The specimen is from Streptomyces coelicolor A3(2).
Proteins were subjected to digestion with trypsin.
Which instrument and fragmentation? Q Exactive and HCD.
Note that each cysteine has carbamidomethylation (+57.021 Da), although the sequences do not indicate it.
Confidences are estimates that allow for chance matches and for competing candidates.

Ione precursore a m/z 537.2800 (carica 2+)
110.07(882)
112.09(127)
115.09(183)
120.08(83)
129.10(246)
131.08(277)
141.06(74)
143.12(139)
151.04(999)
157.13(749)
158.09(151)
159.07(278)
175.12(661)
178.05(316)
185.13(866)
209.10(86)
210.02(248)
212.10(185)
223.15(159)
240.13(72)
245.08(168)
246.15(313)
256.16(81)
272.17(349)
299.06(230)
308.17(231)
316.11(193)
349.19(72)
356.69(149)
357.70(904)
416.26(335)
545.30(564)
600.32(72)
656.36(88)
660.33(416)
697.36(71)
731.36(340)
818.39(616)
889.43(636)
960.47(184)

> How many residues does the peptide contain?
The peptide has 11 residues.

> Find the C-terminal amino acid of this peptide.
R = arginine.

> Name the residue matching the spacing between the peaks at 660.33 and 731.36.
For a gap of 71.03, the match is alanine (A), with residue mass 71.04.

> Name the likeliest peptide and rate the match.
  LAASADEAVAR, 99%

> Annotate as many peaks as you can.
imm(R-NH3) at 112.09, int AS-CO at 131.08, int AS-H2O at 141.06, a_2 at 157.13, y_1-NH3 at 158.09, int AS at 159.07, y_1 at 175.12, b_2 at 185.13, int DE at 245.08, y_2 at 246.15, b_3 at 256.16, int ADE at 316.11, y_4 at 416.26, y_5 at 545.30, y_6 at 660.33, y_7 at 731.36, y_8 at 818.39, y_9 at 889.43, y_10 at 960.47

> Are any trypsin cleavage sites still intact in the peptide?
None.

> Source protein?
Succinate--CoA ligase [ADP-forming] subunit beta 1 (sucC1, Q9KY56), residues 61 to 71.

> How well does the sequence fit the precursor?
Calculated m/z: 537.2829; error: -5.4 ppm.